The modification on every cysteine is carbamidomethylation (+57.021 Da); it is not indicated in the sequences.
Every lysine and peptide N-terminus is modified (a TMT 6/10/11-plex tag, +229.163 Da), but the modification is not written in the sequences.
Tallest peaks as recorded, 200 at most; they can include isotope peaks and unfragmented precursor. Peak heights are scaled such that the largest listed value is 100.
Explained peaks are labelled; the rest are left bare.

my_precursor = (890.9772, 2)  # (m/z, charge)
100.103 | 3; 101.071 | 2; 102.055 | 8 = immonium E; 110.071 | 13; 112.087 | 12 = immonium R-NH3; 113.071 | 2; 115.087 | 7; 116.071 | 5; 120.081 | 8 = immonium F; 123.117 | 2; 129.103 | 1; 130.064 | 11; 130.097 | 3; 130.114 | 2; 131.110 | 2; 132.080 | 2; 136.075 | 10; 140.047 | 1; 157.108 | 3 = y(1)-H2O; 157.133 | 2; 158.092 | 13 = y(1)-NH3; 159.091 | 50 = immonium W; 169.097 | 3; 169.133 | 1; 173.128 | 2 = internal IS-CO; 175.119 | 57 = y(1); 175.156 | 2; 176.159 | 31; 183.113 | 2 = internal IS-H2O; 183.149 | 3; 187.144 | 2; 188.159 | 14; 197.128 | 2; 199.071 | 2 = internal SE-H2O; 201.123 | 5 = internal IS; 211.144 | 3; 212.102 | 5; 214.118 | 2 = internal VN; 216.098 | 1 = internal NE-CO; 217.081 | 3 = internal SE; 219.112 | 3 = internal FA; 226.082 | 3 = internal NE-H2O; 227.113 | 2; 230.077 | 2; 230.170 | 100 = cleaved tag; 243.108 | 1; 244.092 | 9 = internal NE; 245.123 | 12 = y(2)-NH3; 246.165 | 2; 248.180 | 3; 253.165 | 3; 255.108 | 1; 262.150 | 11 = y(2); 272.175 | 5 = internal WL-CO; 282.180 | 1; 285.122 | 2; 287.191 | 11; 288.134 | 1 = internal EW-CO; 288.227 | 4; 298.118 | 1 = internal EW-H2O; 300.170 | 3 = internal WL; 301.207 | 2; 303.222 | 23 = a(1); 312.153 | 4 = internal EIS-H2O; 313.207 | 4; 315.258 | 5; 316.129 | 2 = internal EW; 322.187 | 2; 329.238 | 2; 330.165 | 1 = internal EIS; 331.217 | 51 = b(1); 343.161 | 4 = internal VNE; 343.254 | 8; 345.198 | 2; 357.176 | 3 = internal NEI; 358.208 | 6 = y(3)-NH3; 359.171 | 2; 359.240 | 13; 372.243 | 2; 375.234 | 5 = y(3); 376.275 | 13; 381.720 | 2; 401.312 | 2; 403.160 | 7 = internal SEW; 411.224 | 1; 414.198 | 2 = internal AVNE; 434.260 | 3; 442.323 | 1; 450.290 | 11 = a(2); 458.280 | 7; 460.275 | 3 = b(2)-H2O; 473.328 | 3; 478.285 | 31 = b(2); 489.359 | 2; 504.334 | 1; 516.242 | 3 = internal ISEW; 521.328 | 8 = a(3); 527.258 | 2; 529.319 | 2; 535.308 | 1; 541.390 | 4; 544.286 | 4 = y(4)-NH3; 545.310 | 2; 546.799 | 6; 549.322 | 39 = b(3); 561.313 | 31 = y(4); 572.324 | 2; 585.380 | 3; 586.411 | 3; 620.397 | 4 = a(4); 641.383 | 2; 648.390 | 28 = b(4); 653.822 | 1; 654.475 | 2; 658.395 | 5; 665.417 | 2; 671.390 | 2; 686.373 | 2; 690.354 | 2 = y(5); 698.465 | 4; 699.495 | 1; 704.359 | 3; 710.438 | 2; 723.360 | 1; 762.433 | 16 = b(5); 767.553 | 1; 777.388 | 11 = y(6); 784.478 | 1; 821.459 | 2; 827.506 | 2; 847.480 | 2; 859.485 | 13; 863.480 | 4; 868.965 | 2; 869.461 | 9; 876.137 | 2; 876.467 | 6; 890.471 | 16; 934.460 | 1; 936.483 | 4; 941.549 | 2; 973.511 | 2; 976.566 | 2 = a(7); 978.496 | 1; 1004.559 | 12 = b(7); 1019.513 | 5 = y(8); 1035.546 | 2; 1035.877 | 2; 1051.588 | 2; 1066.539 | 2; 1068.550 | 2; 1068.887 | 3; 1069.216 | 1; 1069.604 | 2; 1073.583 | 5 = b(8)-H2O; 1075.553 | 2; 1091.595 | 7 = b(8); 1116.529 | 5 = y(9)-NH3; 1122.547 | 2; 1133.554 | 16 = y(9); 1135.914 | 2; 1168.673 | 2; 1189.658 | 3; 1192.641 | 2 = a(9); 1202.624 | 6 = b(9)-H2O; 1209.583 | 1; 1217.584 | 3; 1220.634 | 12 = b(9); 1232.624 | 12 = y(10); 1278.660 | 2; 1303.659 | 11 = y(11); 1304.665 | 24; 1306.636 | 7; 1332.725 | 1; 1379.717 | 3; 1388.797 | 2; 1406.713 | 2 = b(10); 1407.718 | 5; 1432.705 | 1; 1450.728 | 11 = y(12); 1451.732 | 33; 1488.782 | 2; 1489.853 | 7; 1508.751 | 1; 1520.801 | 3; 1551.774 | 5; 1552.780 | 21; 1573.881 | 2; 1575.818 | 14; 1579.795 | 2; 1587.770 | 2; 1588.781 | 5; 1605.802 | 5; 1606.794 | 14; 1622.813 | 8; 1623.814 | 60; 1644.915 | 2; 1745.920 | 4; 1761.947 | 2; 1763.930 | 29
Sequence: TFAVNEISEWLSR
Confidence: confident, 99%
Monoisotopic mass: 1779.9358 Da | Bonds covered: 11 of 12 | Taxon: Nematostella vectensis

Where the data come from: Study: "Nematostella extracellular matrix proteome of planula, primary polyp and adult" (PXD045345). The sample was prepared from Nematostella vectensis. The sample: material: decellularized mesoglea (extracellular matrix). The protease used was trypsin. What were the spectra measured on? Q Exactive.